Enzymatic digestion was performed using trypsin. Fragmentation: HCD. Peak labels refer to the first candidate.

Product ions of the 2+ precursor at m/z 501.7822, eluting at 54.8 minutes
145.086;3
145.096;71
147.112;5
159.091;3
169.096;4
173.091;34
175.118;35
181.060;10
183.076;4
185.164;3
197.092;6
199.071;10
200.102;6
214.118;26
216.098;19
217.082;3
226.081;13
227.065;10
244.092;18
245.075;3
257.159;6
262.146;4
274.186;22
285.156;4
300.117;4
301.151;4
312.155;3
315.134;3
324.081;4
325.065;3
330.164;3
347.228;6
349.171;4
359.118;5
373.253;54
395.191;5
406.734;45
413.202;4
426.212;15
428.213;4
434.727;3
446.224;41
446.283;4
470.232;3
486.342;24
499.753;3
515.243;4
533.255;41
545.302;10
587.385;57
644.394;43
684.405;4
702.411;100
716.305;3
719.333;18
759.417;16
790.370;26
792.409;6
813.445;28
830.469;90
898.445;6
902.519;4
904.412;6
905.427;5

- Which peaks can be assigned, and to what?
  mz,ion
175.118,y1 +R
274.186,y2 +V
373.253,y3 +V
486.342,y4 +I
587.385,y5 +T
702.411,y6 +D
830.469,y7 +Q
173.091,b2 +TA
301.151,b3 +Q
257.159,y2-NH3
684.405,y6-H2O
813.445,y7-NH3
406.734,y7-H2O 2+
145.096,a2
199.071,int. DT-H2O
200.102,int. AQ
216.098,int. QD-CO
217.082,int. DT
244.092,int. QD
312.155,int. DTI-H2O
330.164,int. DTI

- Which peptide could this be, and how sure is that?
  TAQDTIVVR
Match confidence: firm, 99%

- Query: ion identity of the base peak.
  mz=702.411; ion=y6; description=the last 6 residues (DTIVVR), charge 1+

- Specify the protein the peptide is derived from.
  L-aspartate oxidase (nadB, Q6MIM7, Bdellovibrio bacteriovorus), residues 526 to 534.

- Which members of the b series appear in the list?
  b2 and b3.

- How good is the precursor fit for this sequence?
  With a calculated m/z of 501.7826, the error comes to -0.7 ppm.